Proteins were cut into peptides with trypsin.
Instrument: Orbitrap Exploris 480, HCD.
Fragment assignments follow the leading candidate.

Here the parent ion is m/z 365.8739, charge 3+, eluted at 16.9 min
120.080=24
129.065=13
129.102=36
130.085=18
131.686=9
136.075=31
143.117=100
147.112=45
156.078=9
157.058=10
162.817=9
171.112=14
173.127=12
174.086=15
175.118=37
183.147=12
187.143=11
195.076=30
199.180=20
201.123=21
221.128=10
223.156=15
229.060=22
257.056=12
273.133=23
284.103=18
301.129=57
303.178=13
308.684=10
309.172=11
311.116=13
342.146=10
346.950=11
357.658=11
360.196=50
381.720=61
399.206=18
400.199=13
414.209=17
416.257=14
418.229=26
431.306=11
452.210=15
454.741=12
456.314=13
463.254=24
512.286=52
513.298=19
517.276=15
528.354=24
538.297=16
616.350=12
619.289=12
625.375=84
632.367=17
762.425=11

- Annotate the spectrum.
    175.118 y1
  399.206 y3
  512.286 y4
  625.375 y5
  762.425 y6
  381.720 y6(2+)
  463.254 y7(2+)
  309.172 y7(3+)
  171.112 b2
  454.741 y7-NH3(2+)
  143.117 a2
  360.196 precursor-NH3(3+)
  414.209 internal YHI
  136.075 Y immonium

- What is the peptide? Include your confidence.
  AVYHILSHR (confidence 0.99)